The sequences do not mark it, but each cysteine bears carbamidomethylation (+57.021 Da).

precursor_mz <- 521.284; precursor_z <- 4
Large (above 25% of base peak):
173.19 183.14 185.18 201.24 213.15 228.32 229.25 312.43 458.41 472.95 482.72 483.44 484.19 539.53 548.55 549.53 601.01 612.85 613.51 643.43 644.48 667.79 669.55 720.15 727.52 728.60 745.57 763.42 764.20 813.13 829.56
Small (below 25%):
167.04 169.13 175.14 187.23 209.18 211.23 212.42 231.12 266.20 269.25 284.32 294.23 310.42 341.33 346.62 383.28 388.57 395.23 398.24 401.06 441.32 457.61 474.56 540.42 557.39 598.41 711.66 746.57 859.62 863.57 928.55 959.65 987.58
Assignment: KVETVSTLEMHVATQRPR
Est. probability: 99%
Not ruled out: -
Modified residues: none | Elemental formula: C88H152N28O28S | Theoretical neutral mass: 2081.1052 Da | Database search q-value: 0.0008 | Protein's organism: Gallus gallus
Annotated peaks: 612.85 -> y10++, 669.55 -> y11++, 764.20 -> b14++, 745.57 -> b7, 458.41 -> b4, 727.52 -> b7-H2O, 813.13 -> y14++, 548.55 -> y9++, 720.15 -> y12++, 644.48 -> b6, 763.42 -> y13++, 228.32 -> b2, 987.58 -> b9, 175.14 -> y1, 746.57 -> b7 M+1, 863.57 -> y15++, 557.39 -> b5, 211.23 -> b2-NH3

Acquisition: Species sampled: Gallus gallus. Digestion of the proteins employed trypsin. Run on LTQ Orbitrap Velos. Expect fragment mass errors of up to 0.5 m/z.